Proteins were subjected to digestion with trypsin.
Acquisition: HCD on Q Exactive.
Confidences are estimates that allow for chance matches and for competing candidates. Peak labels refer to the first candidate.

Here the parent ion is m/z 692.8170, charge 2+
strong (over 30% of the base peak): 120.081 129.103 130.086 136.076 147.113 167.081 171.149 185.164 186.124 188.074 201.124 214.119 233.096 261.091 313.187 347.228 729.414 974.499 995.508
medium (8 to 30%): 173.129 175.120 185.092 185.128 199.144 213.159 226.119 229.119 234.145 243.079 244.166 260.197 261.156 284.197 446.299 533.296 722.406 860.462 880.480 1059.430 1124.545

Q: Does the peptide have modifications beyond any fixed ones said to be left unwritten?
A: No, there is none to report.

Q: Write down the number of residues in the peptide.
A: 12 amino acid residues.

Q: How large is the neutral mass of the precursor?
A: That works out to 1383.619 Da: (m/z − 1.00728) × 2.

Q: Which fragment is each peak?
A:
ion	m/z
y1 +K	147.11
y2 +S	234.15
y3 +L	347.23
y4 +V	446.30
y6 +FE	722.41
y8 +GT	880.48
y9 +D	995.51
y10 +E	1124.55
b2 +ME	261.09
y1-H2O	129.10
y1-NH3	130.09
b2-H2O	243.08
a2	233.10
immonium F	120.08

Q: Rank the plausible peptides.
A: MEEDGTFEVLSK
Posterior probability: 99%

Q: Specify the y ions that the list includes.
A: y1, y2, y3, y4, y6, y8, y9 and y10.

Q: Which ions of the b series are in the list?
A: b2.

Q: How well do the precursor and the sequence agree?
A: The m/z calculates to 692.8187, so the error is -2.4 ppm.